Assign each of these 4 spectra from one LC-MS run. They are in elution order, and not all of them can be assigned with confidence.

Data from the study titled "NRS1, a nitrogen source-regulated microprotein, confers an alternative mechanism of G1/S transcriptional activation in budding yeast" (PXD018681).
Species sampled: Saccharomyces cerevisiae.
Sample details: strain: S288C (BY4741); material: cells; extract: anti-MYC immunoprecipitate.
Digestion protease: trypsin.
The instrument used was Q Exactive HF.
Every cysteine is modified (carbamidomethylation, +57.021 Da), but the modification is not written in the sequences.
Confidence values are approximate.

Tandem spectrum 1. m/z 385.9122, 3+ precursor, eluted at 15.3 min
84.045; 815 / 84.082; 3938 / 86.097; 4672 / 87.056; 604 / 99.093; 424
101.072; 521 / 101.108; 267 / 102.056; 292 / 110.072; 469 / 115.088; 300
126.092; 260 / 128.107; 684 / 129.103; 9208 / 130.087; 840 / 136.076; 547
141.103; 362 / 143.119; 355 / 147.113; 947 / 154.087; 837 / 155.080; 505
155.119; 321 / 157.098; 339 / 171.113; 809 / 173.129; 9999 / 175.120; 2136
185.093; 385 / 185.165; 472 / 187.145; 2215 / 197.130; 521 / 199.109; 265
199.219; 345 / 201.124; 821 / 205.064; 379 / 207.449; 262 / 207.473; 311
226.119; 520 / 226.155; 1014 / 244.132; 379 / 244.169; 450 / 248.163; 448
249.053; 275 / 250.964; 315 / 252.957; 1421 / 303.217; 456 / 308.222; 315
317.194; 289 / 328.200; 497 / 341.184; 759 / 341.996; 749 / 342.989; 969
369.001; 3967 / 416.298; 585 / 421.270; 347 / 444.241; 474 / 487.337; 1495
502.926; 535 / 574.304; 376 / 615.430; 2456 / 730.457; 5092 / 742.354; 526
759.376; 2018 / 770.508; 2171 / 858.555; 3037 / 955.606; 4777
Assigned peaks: -
Assignment: no confident match

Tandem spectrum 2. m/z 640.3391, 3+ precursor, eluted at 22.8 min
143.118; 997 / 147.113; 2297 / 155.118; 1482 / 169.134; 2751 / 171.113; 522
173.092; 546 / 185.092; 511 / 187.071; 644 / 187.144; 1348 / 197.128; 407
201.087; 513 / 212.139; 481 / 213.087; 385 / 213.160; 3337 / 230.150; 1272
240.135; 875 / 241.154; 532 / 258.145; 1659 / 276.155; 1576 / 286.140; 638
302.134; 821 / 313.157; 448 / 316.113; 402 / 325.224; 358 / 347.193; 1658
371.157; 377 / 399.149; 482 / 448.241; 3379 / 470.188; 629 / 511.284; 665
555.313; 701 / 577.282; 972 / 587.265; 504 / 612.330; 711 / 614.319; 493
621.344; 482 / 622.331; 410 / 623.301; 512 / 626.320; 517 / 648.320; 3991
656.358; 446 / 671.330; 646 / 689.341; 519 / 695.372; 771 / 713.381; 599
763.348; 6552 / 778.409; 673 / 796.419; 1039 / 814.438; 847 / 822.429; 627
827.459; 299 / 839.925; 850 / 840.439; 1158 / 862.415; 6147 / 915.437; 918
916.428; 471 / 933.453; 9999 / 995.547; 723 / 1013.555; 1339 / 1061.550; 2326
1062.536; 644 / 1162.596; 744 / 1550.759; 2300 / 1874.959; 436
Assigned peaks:
y1 147.11
y2 276.16
y3 347.19
y4 448.24
y5 577.28
y6 648.32
y7 763.35
y8 862.42
y9 933.45
y10 1061.55
y11 1162.60
y15 1550.76
y16^2 839.93
b2 241.15
b5 555.31
b6 656.36
b16^2 822.43
y2-H2O 258.15
y9-H2O 915.44
y9-NH3 916.43
b8-H2O 840.44
a2 213.16
AV-CO internal 143.12
AV internal 171.11
TA internal 173.09
GE internal 187.07
AE internal 201.09
TK-H2O internal 212.14
TK internal 230.15
AVD internal 286.14
AET internal 302.13
DAE internal 316.11
Assignment: [+26.0157]-TLKGETTTKAVDAETAEK
Probability correct: 0.85
Theoretical neutral mass: 1917.9895 Da
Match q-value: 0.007

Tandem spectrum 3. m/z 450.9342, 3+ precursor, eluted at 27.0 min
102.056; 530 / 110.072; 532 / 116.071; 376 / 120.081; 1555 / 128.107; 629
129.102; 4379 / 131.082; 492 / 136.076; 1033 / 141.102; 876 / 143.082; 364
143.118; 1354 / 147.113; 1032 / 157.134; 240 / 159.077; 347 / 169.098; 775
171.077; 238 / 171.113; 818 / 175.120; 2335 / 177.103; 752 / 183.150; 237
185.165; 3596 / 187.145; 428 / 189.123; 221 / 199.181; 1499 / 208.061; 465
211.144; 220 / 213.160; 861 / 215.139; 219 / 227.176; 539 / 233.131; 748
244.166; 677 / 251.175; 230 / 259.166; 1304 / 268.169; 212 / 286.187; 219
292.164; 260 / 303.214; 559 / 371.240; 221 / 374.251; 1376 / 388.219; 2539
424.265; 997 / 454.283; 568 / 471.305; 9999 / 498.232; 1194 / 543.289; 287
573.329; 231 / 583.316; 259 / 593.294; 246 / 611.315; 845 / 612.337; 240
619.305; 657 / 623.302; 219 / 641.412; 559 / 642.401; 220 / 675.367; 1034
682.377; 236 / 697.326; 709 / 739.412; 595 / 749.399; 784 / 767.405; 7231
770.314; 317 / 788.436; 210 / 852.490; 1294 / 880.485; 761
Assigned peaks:
y1 175.12
y2 303.21
y3 374.25
y4 471.31
y6 641.41
b4 498.23
b5 611.32
b7 767.41
b8 880.49
y2-NH3 286.19
b7-H2O 749.40
a7 739.41
a8 852.49
PA-CO internal 141.10
GI-CO internal 143.12
PA internal 169.10
GI internal 171.11
IP-CO internal 183.15
LV-CO internal 185.17
IP internal 211.14
LV internal 213.16
imm(E) 102.06
Assignment: [+26.0157]-EGERLVGIPAKR
Probability correct: 0.65

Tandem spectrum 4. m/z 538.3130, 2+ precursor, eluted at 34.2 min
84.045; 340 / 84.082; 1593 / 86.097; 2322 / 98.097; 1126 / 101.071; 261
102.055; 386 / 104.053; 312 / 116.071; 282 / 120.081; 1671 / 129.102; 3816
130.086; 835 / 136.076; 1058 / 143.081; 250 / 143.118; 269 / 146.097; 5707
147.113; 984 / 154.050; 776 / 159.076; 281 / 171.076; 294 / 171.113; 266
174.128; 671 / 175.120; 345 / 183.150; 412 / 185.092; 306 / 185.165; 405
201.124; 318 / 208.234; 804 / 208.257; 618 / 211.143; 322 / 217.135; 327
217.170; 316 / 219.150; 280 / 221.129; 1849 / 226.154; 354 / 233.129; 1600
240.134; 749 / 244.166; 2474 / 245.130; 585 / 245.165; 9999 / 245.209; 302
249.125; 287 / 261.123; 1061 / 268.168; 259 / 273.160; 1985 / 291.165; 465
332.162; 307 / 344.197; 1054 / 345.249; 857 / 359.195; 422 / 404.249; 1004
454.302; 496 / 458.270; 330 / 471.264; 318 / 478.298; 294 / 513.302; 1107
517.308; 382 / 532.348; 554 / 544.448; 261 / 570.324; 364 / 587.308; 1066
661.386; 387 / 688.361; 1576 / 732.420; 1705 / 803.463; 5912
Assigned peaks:
y1 147.11
y3 291.17
y4 404.25
y5 532.35
y6 661.39
y7 732.42
y8 803.46
b2 273.16
b3 344.20
y1-H2O 129.10
y1-NH3 130.09
a1 98.10
a2 245.17
AA internal 143.08
LG-CO internal 143.12
LG internal 171.11
imm(E-H2O) 84.05
imm(K-NH3) 84.08
imm(L/I) 86.10
imm(E) 102.06
imm(F) 120.08
Assignment: [+26.0157]-VFAAEKLGSK
Probability correct: 0.85
Theoretical neutral mass: 1074.6073 Da
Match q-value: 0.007